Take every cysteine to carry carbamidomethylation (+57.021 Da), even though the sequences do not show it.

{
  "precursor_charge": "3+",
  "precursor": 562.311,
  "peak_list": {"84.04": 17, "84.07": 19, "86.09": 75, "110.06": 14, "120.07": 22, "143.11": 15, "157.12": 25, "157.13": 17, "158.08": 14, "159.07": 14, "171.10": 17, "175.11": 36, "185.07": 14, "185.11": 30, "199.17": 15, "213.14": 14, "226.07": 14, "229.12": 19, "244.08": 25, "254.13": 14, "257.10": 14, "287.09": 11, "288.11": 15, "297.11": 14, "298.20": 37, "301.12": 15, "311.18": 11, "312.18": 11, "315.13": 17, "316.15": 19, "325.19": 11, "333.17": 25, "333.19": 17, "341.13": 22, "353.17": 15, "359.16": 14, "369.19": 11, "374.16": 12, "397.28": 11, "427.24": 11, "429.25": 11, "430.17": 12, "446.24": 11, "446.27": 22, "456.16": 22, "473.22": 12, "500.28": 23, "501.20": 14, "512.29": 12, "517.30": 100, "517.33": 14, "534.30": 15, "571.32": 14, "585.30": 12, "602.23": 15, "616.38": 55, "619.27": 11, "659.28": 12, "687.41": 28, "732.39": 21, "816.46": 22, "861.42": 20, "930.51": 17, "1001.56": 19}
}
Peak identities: {"y3 +SAR": 333.19, "y4 +L": 446.27, "y5 +A": 517.30, "y6 +V": 616.38, "y7 +A": 687.41, "y8 +E": 816.46, "y9 +N": 930.51, "b4": 397.28, "y4-NH3": 429.25, "y5-NH3": 500.28, "y12-H2O^2": 585.30, "internal DAN": 301.12, "internal TADA": 359.16}
Possible sequences:
#1 ALIVTADANEAVALSAR [high]
Chemical formula: C72H125N21O25 | Monoisotopic mass: 1683.9155 Da | Bond coverage: 8 of 16 | Source protein: Large ribosomal subunit protein uL4 (rplD, P42921) | Location: 152-168 | Species: Bacillus subtilis | Order not shown by the fragments: A1-V4, T5-A8, S15-R17

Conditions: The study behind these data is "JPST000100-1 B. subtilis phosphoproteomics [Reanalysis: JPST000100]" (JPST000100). Organism of origin: Bacillus subtilis. Conditions of this sample: extract: phosphopeptide enrichment. Digestion protease: trypsin. MS/MS acquired on TripleTOF 5600.